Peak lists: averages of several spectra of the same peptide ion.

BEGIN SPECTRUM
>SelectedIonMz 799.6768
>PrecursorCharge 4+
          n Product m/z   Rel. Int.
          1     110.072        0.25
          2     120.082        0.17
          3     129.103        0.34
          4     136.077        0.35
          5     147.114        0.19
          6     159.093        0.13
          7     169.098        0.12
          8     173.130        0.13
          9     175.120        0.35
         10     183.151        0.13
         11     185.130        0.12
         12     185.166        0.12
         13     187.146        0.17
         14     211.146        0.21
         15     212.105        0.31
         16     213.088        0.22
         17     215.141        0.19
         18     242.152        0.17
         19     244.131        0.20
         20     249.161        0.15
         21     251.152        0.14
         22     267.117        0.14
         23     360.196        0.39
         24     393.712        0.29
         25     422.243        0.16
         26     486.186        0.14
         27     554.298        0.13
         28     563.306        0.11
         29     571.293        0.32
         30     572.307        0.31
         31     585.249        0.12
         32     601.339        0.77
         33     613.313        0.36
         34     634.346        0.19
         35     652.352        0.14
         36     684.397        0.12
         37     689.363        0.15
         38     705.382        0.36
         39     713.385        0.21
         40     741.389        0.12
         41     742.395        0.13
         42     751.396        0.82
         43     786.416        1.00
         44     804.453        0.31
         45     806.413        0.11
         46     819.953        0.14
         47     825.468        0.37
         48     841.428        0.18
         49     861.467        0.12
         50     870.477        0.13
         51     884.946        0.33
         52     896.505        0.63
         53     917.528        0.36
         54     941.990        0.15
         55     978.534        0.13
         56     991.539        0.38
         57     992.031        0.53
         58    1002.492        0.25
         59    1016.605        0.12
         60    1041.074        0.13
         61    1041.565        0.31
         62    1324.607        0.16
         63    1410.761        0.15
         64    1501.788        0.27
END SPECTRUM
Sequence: ATGDKVPAGATSVDRLVTLEVLSEPGASAIDR
Confidence: fairly high
Modifications: none; Formula: C136H231N39O49; Calculated mass: 3194.6783 Da; Matched intensity: 29%; Source protein: Zinc/cadmium/lead-transporting P-type ATPase (zntA, P37617); Species: Escherichia coli; Stretches of unproven order: A1-G3, D4-V6, P7-V17, L19-E20, S23-E24, G26-D31
Peak identities:
y1 175.120
b3-H2O 212.105
y8²⁺ 393.712
b6-H2O 554.298
b6 572.307
y7 689.363
y29⁴⁺ 742.395
y8 786.416
b17²⁺ 819.953
b18-H2O²⁺ 861.467
b18²⁺ 870.477
b20²⁺ 991.539
b20²⁺+i 992.031
y10 1002.492
b21²⁺ 1041.074
b21²⁺+i 1041.565

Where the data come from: Sampled organism(s): Escherichia coli. Ions fragmented via HCD.